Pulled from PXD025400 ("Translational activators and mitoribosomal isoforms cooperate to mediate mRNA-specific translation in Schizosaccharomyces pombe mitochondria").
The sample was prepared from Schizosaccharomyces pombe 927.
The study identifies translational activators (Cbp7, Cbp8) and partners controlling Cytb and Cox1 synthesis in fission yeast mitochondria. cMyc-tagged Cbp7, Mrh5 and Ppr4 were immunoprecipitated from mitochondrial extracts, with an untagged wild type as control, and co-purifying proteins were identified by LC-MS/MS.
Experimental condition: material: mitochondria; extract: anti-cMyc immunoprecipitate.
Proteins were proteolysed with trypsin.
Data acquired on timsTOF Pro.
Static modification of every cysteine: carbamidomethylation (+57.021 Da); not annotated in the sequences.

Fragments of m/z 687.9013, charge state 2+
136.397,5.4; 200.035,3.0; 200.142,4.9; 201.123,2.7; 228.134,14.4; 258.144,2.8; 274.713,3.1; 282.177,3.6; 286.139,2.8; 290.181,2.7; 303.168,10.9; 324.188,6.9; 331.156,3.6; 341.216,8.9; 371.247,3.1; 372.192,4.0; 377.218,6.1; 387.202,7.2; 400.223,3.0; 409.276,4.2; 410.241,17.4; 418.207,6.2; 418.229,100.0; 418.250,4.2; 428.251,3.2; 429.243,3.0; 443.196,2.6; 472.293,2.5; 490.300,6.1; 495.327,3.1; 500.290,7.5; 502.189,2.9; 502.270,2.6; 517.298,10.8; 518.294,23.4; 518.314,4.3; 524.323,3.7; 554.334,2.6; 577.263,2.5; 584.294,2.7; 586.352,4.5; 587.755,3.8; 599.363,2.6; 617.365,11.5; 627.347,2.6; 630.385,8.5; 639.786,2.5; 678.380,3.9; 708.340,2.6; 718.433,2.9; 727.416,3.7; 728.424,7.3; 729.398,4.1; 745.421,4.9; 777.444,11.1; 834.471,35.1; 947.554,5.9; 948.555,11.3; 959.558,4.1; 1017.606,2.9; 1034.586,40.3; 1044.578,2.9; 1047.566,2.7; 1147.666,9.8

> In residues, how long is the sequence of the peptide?
13 residues in total.

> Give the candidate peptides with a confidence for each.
{"NLISLGFIVPSSK": "secure"}

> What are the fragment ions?
200.142  a2
201.123  int. IS
228.134  b2
258.144  int. SLG
303.168  y3-H2O
324.188  b3-NH3
341.216  b3
400.223  y4-H2O
410.241  b4-H2O
418.229  y4
428.251  b4
517.298  y5
630.385  y6
727.416  b7-H2O
745.421  b7
777.444  y7
834.471  y8
947.554  y9
1034.586  y10
1147.666  y11